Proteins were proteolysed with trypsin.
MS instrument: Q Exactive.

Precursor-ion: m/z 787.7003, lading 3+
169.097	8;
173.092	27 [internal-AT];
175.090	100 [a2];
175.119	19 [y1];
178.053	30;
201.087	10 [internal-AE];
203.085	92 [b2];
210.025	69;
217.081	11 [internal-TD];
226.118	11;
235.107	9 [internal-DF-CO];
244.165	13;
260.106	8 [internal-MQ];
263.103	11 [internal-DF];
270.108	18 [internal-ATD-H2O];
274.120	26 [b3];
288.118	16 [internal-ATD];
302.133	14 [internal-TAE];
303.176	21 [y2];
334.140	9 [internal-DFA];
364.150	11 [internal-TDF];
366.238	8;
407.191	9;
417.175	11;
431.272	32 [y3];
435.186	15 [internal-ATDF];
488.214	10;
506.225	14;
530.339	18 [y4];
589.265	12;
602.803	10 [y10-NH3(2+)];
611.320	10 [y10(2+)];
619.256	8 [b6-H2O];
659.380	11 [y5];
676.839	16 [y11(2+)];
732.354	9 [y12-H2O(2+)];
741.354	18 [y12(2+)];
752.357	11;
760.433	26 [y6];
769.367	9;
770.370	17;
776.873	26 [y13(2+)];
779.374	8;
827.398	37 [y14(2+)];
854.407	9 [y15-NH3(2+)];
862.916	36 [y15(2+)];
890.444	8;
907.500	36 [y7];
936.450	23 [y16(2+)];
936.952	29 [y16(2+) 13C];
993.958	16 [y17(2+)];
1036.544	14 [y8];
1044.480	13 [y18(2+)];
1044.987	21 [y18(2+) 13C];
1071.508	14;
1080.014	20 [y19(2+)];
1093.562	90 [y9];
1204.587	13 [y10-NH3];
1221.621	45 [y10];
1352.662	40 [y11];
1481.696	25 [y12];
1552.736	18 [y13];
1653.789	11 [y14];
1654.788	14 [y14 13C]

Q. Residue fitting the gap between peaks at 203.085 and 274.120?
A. The residue matching the gap of 71.035 is alanine (A), residue mass 71.037.

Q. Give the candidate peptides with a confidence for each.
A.
1) AMATDFATAEMQGEFTEVKQR | 99%

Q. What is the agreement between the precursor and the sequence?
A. Since the calculated m/z is 787.6998, the error works out to +0.6 ppm.

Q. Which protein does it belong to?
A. DNA-binding protein SMUBP-2 (LOC104222404, A0A1U7WBA4, Nicotiana sylvestris), residues 152 to 172 (shared; other genes: 1).

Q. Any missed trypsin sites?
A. 1 missed: after K19.